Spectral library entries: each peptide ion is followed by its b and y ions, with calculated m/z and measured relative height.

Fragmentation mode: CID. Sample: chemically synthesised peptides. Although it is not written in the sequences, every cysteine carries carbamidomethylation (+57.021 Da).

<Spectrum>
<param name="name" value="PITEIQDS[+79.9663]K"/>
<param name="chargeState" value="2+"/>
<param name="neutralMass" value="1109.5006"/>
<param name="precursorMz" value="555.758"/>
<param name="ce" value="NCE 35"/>
<x>507.231 900.371 211.144 314.111 441.234 797.404 312.192 670.281</x>
<intensity>100.00 9.00 3.00 2.00 2.00 2.00 1.00 1.00</intensity>
<annotation>"y8 2+" "y7" "b2" "y2" "b4" "b7" "b3" "y5"</annotation>
</Spectrum>

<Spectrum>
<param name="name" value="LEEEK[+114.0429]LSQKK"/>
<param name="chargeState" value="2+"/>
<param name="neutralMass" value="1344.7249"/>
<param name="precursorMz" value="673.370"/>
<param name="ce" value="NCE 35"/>
<x>552.306 616.828 490.298 603.382 845.520 856.441 1103.605 974.563 1199.627 1071.532 743.357 487.785 243.134 501.219 372.177 403.266 600.317 472.240 275.208 423.264 943.473 536.269 1232.648</x>
<intensity>100.00 91.02 62.01 50.00 42.99 36.01 32.01 27.00 27.00 24.00 20.00 18.99 16.00 14.00 10.00 10.00 10.00 9.00 8.00 8.00 7.00 2.00 2.00</intensity>
<annotation>"y8 2+" "y9 2+" "y4" "y5" "y6" "b6" "y8" "y7" "b9" "b8" "b5" "y7 2+" "b2" "b4" "b3" "y3" "b9 2+" "b7 2+" "y2" "y6 2+" "b7" "b8 2+" "y9"</annotation>
</Spectrum>

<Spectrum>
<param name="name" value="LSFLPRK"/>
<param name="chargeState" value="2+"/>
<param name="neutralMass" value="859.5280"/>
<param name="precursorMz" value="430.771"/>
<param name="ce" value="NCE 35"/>
<x>400.267 660.419 374.229 330.713 513.351 201.123 348.192 747.451 461.276 714.430 303.214 147.113 357.719</x>
<intensity>100.00 91.99 89.01 85.99 46.00 22.00 20.00 18.99 6.00 5.00 3.00 1.00 1.00</intensity>
<annotation>"y3" "y5" "y6 2+" "y5 2+" "y4" "b2" "b3" "y6" "b4" "b6" "y2" "y1" "b6 2+"</annotation>
</Spectrum>

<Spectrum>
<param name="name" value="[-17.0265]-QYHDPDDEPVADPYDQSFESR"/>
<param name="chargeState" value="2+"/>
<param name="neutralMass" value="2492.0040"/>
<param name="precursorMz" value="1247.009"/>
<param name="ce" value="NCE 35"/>
<x>1128.496 1365.523 983.338 1510.681 854.295 527.188 753.353 1639.724 1966.830 1179.459 1314.560 1740.666 739.268 1754.750 412.162 868.380 625.294 1109.962 1031.443 1250.496 1413.628 1625.639 1869.777</x>
<intensity>100.00 50.98 24.00 23.00 20.00 18.01 14.00 11.00 10.00 9.00 9.00 8.00 5.00 5.00 3.00 3.00 2.00 2.00 1.00 1.00 1.00 1.00 1.00</intensity>
<annotation>"y9" "b12" "b8" "y13" "b7" "b4" "y6" "y14" "y17" "b10" "y11" "b15" "b6" "y15" "b3" "y7" "y5" "y19 2+" "y8" "b11" "y12" "b14" "y16"</annotation>
</Spectrum>

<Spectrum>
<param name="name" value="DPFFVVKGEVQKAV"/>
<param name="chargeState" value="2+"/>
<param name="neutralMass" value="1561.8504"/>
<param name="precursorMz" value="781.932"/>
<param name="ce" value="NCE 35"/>
<x>724.419 723.393 606.292 705.361 730.409 1246.647 507.224 858.504 957.573 1056.641 360.155 1118.588 687.874 1019.520 602.358 675.893 1203.710 479.290 317.218 445.277 544.345 673.388 833.456 890.477</x>
<intensity>100.00 28.00 16.00 16.00 12.00 11.00 10.00 10.00 10.00 10.00 8.00 7.00 6.00 6.00 5.00 5.00 5.00 4.00 3.00 2.00 2.00 2.00 2.00 1.00</intensity>
<annotation>"y13 2+" "b13 2+" "b5" "b6" "y7" "b11" "b4" "y8" "y9" "y10" "b3" "b10" "b12 2+" "b9" "y11 2+" "y12 2+" "y11" "y9 2+" "y3" "y4" "y5" "y6" "b7" "b8"</annotation>
</Spectrum>

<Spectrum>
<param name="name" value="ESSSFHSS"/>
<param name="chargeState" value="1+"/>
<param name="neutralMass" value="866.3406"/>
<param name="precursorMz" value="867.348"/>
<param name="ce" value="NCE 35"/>
<x>762.305 675.273 738.305 330.141 651.273 538.214 564.241 391.146 304.114</x>
<intensity>100.00 81.98 29.00 18.01 10.00 7.00 7.00 4.00 2.00</intensity>
<annotation>"b7" "b6" "y7" "y3" "y6" "b5" "y5" "b4" "b3"</annotation>
</Spectrum>

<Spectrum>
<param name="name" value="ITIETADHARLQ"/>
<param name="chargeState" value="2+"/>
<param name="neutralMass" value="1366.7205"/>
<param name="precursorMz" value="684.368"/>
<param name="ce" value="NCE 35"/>
<x>577.302 611.333 554.791 911.469 627.826 624.358 739.385 810.422 487.299 1040.512 416.262 952.473 520.760 1221.659 881.436 1108.575 456.238 1153.596 457.266 744.377 260.160 629.350 215.139 558.313 328.223 370.196 405.714 1254.644 476.740</x>
<intensity>100.00 100.00 85.01 71.00 58.01 54.00 47.00 45.00 37.01 34.01 25.00 23.00 21.00 18.99 18.01 17.00 16.00 13.00 8.00 8.00 6.00 5.00 4.00 4.00 3.00 2.00 2.00 2.00 1.00</intensity>
<annotation>"y10 2+" "b11 2+" "b10 2+" "y8" "y11 2+" "y5" "y6" "y7" "y4" "y9" "y3" "b9" "y9 2+" "b11" "b8" "b10" "y8 2+" "y10" "b4" "b7" "y2" "b6" "b2" "b5" "b3" "y6 2+" "y7 2+" "y11" "b9 2+"</annotation>
</Spectrum>

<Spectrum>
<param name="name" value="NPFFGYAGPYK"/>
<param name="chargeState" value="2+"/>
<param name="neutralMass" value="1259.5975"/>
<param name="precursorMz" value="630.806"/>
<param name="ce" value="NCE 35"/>
<x>755.372 902.441 573.785 464.250 525.258 359.171 535.287 1049.509 506.240 698.351 797.362 407.229 1114.499 726.325 854.383 563.261 212.103 451.724 310.176 1146.562 268.147 378.190</x>
<intensity>100.00 66.02 42.99 28.00 25.00 21.00 21.00 18.99 18.01 15.00 14.00 12.00 12.00 11.00 10.00 7.00 5.00 4.00 3.00 2.00 1.00 1.00</intensity>
<annotation>"y7" "y8" "y10 2+" "y4" "y9 2+" "b3" "y5" "y9" "b4" "y6" "b7" "y3" "b10" "b6" "b8" "b5" "b2" "y8 2+" "y2" "y10" "y5 2+" "y7 2+"</annotation>
</Spectrum>

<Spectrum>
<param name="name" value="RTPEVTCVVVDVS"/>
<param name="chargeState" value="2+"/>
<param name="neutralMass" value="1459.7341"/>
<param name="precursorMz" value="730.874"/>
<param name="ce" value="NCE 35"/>
<x>678.353 628.819 521.771 571.305 1042.535 1141.603 943.467 1256.630 684.367 583.320 419.214 472.237 617.350 320.145 484.251 518.282</x>
<intensity>100.00 56.01 11.00 10.00 10.00 10.00 6.00 5.00 4.00 3.00 2.00 2.00 2.00 1.00 1.00 1.00</intensity>
<annotation>"b12 2+" "b11 2+" "b9 2+" "b10 2+" "b9" "b10" "b8" "b11" "b6" "b5" "y4" "b8 2+" "y6" "y3" "b4" "y5"</annotation>
</Spectrum>

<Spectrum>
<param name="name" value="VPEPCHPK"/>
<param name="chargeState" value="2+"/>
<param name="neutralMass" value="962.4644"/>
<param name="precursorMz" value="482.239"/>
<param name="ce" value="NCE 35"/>
<x>432.705 638.308 720.313 767.350 326.171 244.166 197.128 864.403 319.658 381.224</x>
<intensity>100.00 38.99 13.00 13.00 9.00 7.00 4.00 4.00 1.00 1.00</intensity>
<annotation>"y7 2+" "y5" "b6" "y6" "b3" "y2" "b2" "y7" "y5 2+" "y3"</annotation>
</Spectrum>

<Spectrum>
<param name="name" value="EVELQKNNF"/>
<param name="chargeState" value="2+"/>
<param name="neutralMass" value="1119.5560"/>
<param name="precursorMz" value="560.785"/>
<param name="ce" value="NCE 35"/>
<x>522.267 650.326 478.246 763.410 892.452 358.161 446.730 599.304 471.245 229.118 382.208 280.129 841.441 955.484 394.172 166.086 496.264 727.398 364.203 421.224</x>
<intensity>100.00 74.17 55.91 47.31 40.87 29.03 23.66 23.66 17.20 16.13 15.05 10.75 10.75 10.75 8.60 7.53 6.45 6.45 2.15 2.15</intensity>
<annotation>"y4" "y5" "b8 2+" "y6" "y7" "b3" "y7 2+" "b5" "b4" "b2" "y6 2+" "y2" "b7" "b8" "y3" "y1" "y8 2+" "b6" "b6 2+" "b7 2+"</annotation>
</Spectrum>

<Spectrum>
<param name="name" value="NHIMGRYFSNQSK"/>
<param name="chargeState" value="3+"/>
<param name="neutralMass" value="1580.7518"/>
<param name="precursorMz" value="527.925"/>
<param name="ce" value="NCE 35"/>
<x>665.832 609.290 510.248 252.109 496.234 543.770 610.785 365.193 674.814 710.347 718.330 709.356 234.145 355.677 563.278 515.259 873.410</x>
<intensity>100.00 60.01 28.00 17.00 14.00 10.00 9.00 7.00 5.00 4.00 4.00 3.00 2.00 2.00 2.00 1.00 1.00</intensity>
<annotation>"y11 2+" "y10 2+" "b8 2+" "b2" "b4" "y9 2+" "b10 2+" "b3" "b11 2+" "y6" "b12 2+" "b6" "y2" "y6 2+" "y5" "y8 2+" "y7"</annotation>
</Spectrum>

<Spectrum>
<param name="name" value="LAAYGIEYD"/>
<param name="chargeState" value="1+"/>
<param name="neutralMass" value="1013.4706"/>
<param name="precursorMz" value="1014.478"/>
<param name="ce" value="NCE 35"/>
<x>881.440 718.377 759.320 830.357 589.334 476.250 426.151 596.256 901.394 419.229 539.235</x>
<intensity>100.00 70.02 52.98 36.01 32.01 11.00 6.00 5.00 3.00 2.00 1.00</intensity>
<annotation>"b8" "b7" "y6" "y7" "b6" "b5" "y3" "y5" "y8" "b4" "y4"</annotation>
</Spectrum>

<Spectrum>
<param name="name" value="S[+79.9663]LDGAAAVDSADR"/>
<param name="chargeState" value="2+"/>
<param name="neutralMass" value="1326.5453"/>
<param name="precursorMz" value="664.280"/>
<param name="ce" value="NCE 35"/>
<x>563.242 804.385 733.348 448.215 932.443 524.175 1047.470 875.422 595.212 765.318 880.345 281.090 290.146 396.117 361.183 453.138 466.725 1153.441 967.377 1038.414</x>
<intensity>100.00 93.02 87.99 60.99 28.00 23.00 18.01 11.00 10.00 10.00 10.00 8.00 7.00 6.00 5.00 4.00 3.00 3.00 2.00 2.00</intensity>
<annotation>"y5" "y8" "y7" "y4" "y10" "b5" "y11" "y9" "b6" "b8" "b9" "b2" "y2" "b3" "y3" "b4" "y10 2+" "b12" "b10" "b11"</annotation>
</Spectrum>